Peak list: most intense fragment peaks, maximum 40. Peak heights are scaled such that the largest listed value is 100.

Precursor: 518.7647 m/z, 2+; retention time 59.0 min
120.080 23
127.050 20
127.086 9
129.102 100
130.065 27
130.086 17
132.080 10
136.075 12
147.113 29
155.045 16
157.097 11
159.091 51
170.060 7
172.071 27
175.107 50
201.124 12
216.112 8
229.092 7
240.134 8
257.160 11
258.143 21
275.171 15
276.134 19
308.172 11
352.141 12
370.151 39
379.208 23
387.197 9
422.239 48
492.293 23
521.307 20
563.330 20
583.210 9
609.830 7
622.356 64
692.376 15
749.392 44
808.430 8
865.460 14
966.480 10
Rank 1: GNGWTVFQK
Assignment confidence: 99%
Mods: none
Chemical formula: C48H69N13O13
Bonds covered: 7 of 8
From protein: Fibrinogen gamma chain (FGG, P02679)
Taxon: Homo sapiens
Termini: one end was not made by the enzyme
Order taken from the database: G1-N2
What each peak is: imm(F) = 120.08, y1-H2O+ = 129.10, y1-NH3+ = 130.09, y1+ = 147.11, b2-NH3+ = 155.05, imm(W) = 159.09, b2+ = 172.07, int TV = 201.12, b3+ = 229.09, y2-H2O+ = 257.16, y2-NH3+ = 258.14, y2+ = 275.17, int FQ = 276.13, y3+ = 422.24, y4+ = 521.31, y5+ = 622.36, y6+ = 808.43, y7+ = 865.46

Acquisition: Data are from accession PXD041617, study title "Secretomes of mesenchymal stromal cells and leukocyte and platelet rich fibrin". Organism of origin: Homo sapiens. Sample conditions: material: L-PRF conditioned medium; extract: conditioned medium, 3 kDa ultrafiltration. Proteins were cut into peptides with trypsin. Instrument: LTQ Orbitrap Elite, HCD.